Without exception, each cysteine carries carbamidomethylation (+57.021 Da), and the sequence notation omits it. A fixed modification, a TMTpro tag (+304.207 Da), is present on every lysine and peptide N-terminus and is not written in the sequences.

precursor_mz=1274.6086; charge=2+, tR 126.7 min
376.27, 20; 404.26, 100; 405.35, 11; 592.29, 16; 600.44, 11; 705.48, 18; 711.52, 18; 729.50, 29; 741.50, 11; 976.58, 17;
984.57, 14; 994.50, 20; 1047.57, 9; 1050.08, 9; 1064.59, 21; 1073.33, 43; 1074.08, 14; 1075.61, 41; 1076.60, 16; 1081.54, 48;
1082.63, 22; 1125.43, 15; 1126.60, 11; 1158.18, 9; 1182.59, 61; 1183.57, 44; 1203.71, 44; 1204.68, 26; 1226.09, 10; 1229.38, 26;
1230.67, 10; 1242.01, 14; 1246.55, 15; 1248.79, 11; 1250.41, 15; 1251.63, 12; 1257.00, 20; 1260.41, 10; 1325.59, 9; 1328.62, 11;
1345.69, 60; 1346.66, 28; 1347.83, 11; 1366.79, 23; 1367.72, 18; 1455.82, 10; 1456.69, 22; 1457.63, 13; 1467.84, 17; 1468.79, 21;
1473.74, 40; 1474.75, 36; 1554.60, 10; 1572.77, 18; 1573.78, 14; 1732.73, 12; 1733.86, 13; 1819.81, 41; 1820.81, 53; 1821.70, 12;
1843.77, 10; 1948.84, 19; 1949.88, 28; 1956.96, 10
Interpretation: VPVESCVQYTSCELCLGSR
How sure: near certain
PTMs: only the fixed ones | Formula: C100[13C]7H175N27[15N]2O36S3 | Monoisotopic mass: 2547.2092 Da | Precursor mass error: -2.6 ppm | Intensity explained: 77% | From protein: Plexin-A1 (PLXNA1, Q9UIW2) | Protein positions: 510-528 | Taxon: Homo sapiens | Measured neutral mass: 2547.203 Da
Fragment annotation: 592.29 y5, 705.48 y6, 994.50 y8, 1081.54 y9, 1182.59 y10, 1345.69 y11, 1473.74 y12, 1572.77 y13, 1732.73 y14, 1819.81 y15, 1948.84 y16, 1073.33 y18++, 404.26 b1, 600.44 b3, 729.50 b4, 976.58 b6, 1075.61 b7, 1203.71 b8, 1366.79 b9, 1467.84 b10, 1843.77 b13, 1956.96 b14, 1328.62 y11-NH3, 1456.69 y12-NH3, 711.52 b4-H2O, 376.27 a1, 1047.57 a7, 405.35 b1 isotope, 1076.60 b7 isotope, 1082.63 y9 isotope, 1183.57 y10 isotope, 1204.68 b8 isotope, 1346.66 y11 isotope, 1367.72 b9 isotope, 1457.63 y12-NH3 isotope, 1474.75 y12 isotope, 1573.78 y13 isotope, 1733.86 y14 isotope, 1820.81 y15 isotope, 1949.88 y16 isotope

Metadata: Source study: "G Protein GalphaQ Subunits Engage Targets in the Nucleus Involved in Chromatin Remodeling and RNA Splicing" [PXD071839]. Derived from Homo sapiens. The sample: strain: HEK293A; material: cells; extract: streptavidin pulldown of biotinylated proteins; multiplexed conditions: Galphaq(Q209L)-TurboID, Galphaq(wild type)-TurboID, TurboID-CaaX control. Digestion protease: trypsin. MS/MS on Orbitrap Fusion, fragmentation by CID. Fragments were measured at unit resolution, so match them within 0.5 m/z.